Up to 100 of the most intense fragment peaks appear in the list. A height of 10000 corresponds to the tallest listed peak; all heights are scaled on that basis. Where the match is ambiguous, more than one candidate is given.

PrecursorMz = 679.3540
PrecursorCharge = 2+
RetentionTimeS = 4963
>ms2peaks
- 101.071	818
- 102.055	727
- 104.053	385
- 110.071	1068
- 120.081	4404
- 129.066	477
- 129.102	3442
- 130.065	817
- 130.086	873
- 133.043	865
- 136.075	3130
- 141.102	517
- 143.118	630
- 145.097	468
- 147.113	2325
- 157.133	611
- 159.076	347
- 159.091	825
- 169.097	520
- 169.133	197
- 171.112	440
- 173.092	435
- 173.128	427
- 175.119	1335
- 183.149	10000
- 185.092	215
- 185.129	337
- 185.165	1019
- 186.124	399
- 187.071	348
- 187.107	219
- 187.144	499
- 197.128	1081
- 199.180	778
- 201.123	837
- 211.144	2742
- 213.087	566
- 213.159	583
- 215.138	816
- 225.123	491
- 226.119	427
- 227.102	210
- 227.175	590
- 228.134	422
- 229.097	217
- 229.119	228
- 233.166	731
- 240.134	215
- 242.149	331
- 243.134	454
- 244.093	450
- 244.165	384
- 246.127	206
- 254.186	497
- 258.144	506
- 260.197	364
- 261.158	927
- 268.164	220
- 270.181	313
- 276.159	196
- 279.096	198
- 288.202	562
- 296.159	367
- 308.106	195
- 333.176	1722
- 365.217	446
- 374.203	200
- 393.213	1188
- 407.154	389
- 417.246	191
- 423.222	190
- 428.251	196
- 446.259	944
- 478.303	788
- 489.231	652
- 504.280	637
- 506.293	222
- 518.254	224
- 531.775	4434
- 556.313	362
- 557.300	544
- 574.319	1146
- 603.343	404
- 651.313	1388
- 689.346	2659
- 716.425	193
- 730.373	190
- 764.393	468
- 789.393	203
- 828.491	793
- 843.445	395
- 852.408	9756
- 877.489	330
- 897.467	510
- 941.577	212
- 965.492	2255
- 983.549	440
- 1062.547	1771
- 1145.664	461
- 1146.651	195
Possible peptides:
#1 [Gln->pyro-Glu]-QLAPIYDQLGEK, high, 99%
Elemental formula: C62H96N14O20; Calculated mass: 1356.6925 Da; Error: +0.7 ppm; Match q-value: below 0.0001; Protein match: Protein disulfide-isomerase (100121753, A0A7M7G6G1); Residues: 401-412; Residues whose order the peaks leave open: Q1-L2, G10-E11
Matched peaks: imm. Q = 101.071, imm. E = 102.055, y1-H2O = 129.102, y1-NH3 = 130.086, imm. Y = 136.075, y1 = 147.113, a2 = 197.128, b2 = 225.123, y2-H2O = 258.144, a3 = 268.164, b3 = 296.159, y3 = 333.176, a4 = 365.217, b4 = 393.213, internal YDQ = 407.154, y4-H2O = 428.251, y4 = 446.259, a5 = 478.303, internal PIYD = 489.231, b5 = 506.293, y9^2 = 531.775, y5-H2O = 556.313, y5 = 574.319, y6 = 689.346, internal PIYDQL = 730.373, y7 = 852.408, y8 = 965.492, y9 = 1062.547
Probable co-eluting peptide: LVGFISAIPATLR (2+, m/z 679.41): y1 = 175.119, b2 = 213.159, b3 = 270.181, y2 = 288.202, b4 = 417.246, y8 = 828.491, y9 = 941.577, y11 = 1145.664

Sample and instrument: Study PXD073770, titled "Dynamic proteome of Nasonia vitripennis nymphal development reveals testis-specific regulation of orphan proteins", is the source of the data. The material is from Nasonia vitripennis. Peptides were produced with trypsin as the protease. The peptides were measured on Q Exactive HF.